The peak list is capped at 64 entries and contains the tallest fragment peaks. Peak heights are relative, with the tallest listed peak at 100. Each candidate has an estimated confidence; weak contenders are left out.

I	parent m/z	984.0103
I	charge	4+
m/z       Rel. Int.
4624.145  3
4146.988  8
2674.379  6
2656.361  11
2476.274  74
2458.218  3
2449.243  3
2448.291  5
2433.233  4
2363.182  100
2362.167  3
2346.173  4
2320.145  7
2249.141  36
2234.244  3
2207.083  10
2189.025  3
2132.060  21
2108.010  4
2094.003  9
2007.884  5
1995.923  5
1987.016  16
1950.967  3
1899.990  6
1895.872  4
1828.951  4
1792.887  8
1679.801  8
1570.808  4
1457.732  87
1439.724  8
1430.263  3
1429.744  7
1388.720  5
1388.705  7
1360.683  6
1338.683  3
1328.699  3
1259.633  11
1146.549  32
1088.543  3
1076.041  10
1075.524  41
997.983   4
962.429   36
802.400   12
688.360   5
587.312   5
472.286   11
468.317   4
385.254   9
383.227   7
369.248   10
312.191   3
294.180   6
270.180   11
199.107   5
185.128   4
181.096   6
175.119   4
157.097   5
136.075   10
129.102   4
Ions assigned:
y1: 175.12
y3: 385.25
y4: 472.29
y5: 587.31
y6: 688.36
y7: 802.40
y8: 962.43
y9: 1075.52
y10: 1146.55
y11: 1259.63
y12: 1360.68
y13: 1457.73
y14: 1570.81
b1: 157.10
b2: 270.18
b3: 369.25
b4: 468.32
b12: 1388.72
b16: 1828.95
b17: 1899.99
b18: 1987.02
b20: 2249.14
b21: 2363.18
b22: 2476.27
b24: 2674.38
b26^2+: 1429.74
y13-18: 1439.72
b19-18: 2132.06
b21-17: 2346.17
b24-18: 2656.36
b24-18^2+: 1328.70
a1: 129.10
a22: 2448.29
int(PT-18): 181.10
int(IA): 185.13
int(PT): 199.11
int(PLT-18): 294.18
int(PLT): 312.19
int(PTIA): 383.23
imm Y: 136.08
What it could be:
- (carb)-LLVVTDPRADHQPLTEASYVNLPTIALC(cam)NTDSPLR (prob. 90%)
PTMs: carbamylation on the N-terminus and carbamidomethylation on C28; Molecular formula: C171H278N48O56S; Error: +0.5 ppm; Share of listed intensity explained: 84%; Bond coverage: 22 of 34; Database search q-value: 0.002; Stretches of unproven order: T5-Q12, P13-E16, Y19-V20, P33-L34

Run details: The study covers Homo sapiens and Mus musculus. Conditions of this sample: method: HCD, Orbitrap MS/MS peak list (MaxQuant). Digestion: trypsin. Note that fragments of known charge are reported as if singly charged.